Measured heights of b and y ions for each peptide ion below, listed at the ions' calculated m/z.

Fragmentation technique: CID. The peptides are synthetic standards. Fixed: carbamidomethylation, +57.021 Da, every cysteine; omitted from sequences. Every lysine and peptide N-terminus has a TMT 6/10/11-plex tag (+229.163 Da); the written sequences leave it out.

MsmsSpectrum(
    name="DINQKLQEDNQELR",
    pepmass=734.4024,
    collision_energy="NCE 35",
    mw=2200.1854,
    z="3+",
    productMz=[273.156,288.203,345.197,417.246,458.281,516.241,529.324,545.304,572.324,585.866,649.895,659.347,700.383,714.417,751.412,771.930,774.374,815.442,828.951,872.463,892.981,903.417,929.005,957.502,1014.044,1031.475,1057.641,1144.559,1170.725],
    rel=[3,27,17,2,6,1,21,3,12,20,26,75,11,13,8,100,15,4,14,8,17,12,18,60,33,11,2,10,2],
    ann=["y4++","y2","b1","y3","b2","y8++","b5++","y4","b3","b6++","b7++","y5","b4","b8++","y10++","b9++","y6","y11++","b10++","y12++","b11++","y7","y13++","b12++","b13++","y8","b5","y9","b6"]
)

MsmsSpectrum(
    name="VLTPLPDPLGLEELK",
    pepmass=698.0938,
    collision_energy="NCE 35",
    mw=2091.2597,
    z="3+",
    productMz=[309.705,329.239,374.226,376.276,430.768,442.323,459.279,489.360,543.370,564.347,618.402,621.861,640.423,670.387,747.445,753.507,775.456,825.979,850.560,860.529,917.551,965.587,1062.640,1127.687,1175.724,1232.745,1339.767,1345.829],
    rel=[1,3,1,100,3,16,3,56,23,47,52,2,5,62,43,75,4,2,3,31,13,40,4,3,18,8,1,8],
    ann=["y3++","b1","y4++","y1","y5++","b2","y6++","y2","b3","y8++","y3","y9++","b4","y10++","y4","b5","y12++","y13++","b6","y5","y6","b7","b8","y8","b9","b10","y10","b11"]
)

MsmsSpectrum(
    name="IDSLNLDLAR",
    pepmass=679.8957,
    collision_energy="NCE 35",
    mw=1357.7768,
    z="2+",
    productMz=[246.156,343.254,359.240,458.281,474.267,545.313,587.351,658.397,701.394,772.440,814.478,885.524,901.510,1000.551,1016.537,1113.635,1184.672],
    rel=[1,11,57,46,3,7,3,11,4,17,4,9,54,100,24,11,12],
    ann=["y2","b1","y3","b2","y4","b3","y5","b4","y6","b5","y7","b6","y8","b7","y9","b8","b9"]
)